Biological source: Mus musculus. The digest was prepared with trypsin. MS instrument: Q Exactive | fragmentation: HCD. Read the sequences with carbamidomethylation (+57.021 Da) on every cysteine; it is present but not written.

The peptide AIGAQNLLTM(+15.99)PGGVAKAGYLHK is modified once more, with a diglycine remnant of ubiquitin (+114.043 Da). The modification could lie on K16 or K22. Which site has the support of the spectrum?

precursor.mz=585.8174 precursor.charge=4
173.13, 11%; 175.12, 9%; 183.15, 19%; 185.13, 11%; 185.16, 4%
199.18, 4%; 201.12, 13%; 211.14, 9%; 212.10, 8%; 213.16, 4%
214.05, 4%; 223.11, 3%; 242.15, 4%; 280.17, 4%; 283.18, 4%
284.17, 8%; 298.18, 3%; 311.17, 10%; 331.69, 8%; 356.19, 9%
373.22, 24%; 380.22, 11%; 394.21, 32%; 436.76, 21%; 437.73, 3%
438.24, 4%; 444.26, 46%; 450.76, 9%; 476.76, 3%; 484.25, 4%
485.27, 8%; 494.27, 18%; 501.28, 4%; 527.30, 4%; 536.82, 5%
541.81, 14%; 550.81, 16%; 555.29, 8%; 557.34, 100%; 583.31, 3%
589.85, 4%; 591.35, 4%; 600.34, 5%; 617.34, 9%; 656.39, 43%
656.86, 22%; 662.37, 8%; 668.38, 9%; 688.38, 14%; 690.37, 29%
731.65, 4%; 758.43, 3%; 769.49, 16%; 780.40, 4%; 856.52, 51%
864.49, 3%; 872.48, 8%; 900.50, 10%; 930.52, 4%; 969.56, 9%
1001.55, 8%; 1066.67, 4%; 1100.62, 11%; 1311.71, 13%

site: K16 | peptide: AIGAQNLLTM(+15.99)PGGVAK(+114.04)AGYLHK. y2 at 284.17, y5 at 617.34 and y6 at 688.38 can be matched with the modification on K16, but not with it on K22.

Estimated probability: 99%
Peaks accounted for:
185.13,b2
242.15,b3
284.17,y2
501.28,y8++
550.81,y9++
555.29,b6
617.34,y5
668.38,b7
688.38,y6
780.40,y14++
864.49,b9-H2O
930.52,y7
1001.55,y8
1100.62,y9
1311.71,y12